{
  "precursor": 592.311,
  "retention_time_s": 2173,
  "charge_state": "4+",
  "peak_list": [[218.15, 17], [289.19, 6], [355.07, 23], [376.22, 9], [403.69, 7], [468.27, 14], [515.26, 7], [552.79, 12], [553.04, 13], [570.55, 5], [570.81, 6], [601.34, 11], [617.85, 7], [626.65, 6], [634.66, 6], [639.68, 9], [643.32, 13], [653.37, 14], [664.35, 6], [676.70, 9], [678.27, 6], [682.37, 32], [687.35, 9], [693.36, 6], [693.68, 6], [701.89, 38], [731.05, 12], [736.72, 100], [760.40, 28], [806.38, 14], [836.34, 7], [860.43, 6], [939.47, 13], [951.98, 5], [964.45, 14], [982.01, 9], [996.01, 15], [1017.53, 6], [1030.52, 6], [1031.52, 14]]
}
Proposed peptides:
* SAYQDRDKPAQIRFSNISAAK (0.99)
Chemical formula: C102H164N32O33 | Calculated mass: 2365.2139 Da | Intensity explained: 74% | Bond coverage: 13 of 20 | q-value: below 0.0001 | Protein: T-complex protein 1 subunit delta (Cct4, P80315) | Residues: 22-42 | Protein's organism: Mus musculus | Neutral mass: 2365.215 Da
Identified fragments: 218.15 y2, 289.19 y3, 376.22 y4, 617.85 y11++, 653.37 y12++, 701.89 y13++, 468.27 y13+++, 601.34 y16+++, 639.68 y17+++, 682.37 y18+++, 736.72 y19+++, 552.79 y19++++, 760.40 y20+++, 570.55 y20++++, 964.45 b8, 687.35 b12++, 939.47 b16++, 626.65 b16+++, 996.01 b17++, 664.35 b17+++, 693.36 b18+++, 1030.52 b18-H2O++, 515.26 int DRDK, 553.04 y19++++ isotope, 570.81 y20++++ isotope

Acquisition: The sample under study is from Mus musculus. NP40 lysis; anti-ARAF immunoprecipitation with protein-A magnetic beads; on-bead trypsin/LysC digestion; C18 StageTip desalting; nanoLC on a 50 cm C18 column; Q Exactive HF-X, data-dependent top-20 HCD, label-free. Conditions of this sample: strain: NRAS-mutated mouse melanoma cells; material: cultured melanoma cells; medium: HAM F-12 with 10% fetal bovine serum; extract: anti-ARAF immunoprecipitation, on-bead tryptic digest. The digesting enzyme was trypsin. Note that the data were acquired on Q Exactive HF-X with HCD fragmentation.